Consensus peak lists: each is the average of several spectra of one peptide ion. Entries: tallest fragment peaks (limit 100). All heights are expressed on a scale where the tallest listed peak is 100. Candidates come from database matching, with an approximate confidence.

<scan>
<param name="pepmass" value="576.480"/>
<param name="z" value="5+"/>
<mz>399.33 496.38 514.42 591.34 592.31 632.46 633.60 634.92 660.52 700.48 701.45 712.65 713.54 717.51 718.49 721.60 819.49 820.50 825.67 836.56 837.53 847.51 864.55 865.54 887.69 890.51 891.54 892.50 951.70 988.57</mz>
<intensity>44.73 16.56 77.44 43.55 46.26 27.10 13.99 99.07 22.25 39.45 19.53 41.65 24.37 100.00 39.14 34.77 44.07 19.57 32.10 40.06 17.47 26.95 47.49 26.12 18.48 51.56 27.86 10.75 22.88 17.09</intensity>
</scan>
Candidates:
1) RLENFGFIQSRPGGEYHANNPEMSK: 0.90
Modified residues: none; Calculated monoisotopic mass: 2877.3617 Da; Bonds covered: 9 of 24; Protein match: Ferredoxin-dependent glutamate synthase, chloroplastic (GLSF, P23225); Order not fixed by the main ion series: R1-E3, N4-G6, S10-Y16, P21-K25
Ion assignments: 399.33 = b3; 496.38 = b4-NH3; 514.42 = y9²⁺; 591.34 = y5; 592.31 = y16³⁺; 632.46 = a5; 634.92 = y17³⁺; 660.52 = b5 or y11²⁺; 700.48 = b6-NH3; 701.45 = b6-NH3 iso1; 717.51 = b6 or y13²⁺; 721.60 = y19³⁺; 819.49 = y7; 820.50 = y7 iso1; 847.51 = b7-NH3; 864.55 = b7; 865.54 = b7 iso1; 887.69 = y16²⁺; 890.51 = y8; 891.54 = y8 iso1; 951.70 = y17²⁺

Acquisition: The sample under study is from Zea mays. Fragmented using HCD. Fragments were measured at unit resolution, so match them within 0.5 m/z.